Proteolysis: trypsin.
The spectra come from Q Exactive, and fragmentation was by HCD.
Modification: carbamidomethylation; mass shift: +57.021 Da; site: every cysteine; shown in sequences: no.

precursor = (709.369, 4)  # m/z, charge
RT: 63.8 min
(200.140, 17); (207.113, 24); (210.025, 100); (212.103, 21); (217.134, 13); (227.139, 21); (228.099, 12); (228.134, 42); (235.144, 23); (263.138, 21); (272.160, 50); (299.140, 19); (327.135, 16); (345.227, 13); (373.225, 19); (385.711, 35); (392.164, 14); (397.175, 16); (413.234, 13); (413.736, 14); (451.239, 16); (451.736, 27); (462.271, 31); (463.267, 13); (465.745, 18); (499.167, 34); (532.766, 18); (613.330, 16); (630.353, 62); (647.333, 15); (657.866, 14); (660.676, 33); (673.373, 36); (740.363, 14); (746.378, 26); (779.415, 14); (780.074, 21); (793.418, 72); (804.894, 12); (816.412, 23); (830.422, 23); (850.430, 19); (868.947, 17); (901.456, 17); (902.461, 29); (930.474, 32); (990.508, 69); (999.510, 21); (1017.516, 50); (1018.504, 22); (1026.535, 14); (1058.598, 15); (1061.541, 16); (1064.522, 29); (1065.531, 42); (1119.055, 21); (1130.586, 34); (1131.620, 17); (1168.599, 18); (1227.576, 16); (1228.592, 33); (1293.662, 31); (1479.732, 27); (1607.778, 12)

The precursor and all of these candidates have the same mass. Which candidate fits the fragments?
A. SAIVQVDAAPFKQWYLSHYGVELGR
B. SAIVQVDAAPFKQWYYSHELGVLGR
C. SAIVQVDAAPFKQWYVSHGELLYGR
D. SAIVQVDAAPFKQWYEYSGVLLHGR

A, namely SAIVQVDAAPFKQWYLSHYGVELGR. Per candidate, the matched b and y ions number 19 for A, 14 for B, 14 for C and 13 for D.

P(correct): 0.99
Identified fragments: {"y3": 345.23, "y6": 630.35, "y7": 793.42, "y8": 930.47, "y8++": 465.75, "y9": 1017.52, "y10": 1130.59, "y11": 1293.66, "y11++": 647.33, "y12": 1479.73, "y12++": 740.36, "y13": 1607.78, "y16++": 990.51, "y16+++": 660.68, "y18++": 1061.54, "y19++": 1119.06, "y19+++": 746.38, "y20++": 1168.60, "b3": 272.16, "y6-NH3": 613.33, "y9-H2O": 999.51, "PFK internal": 373.23}
Further peaks fit a co-eluting peptide: SFKVPNPMYYVA/2 at m/z 708.35, with b4 462.27, b8 901.46, b9 1064.52, b10 1227.58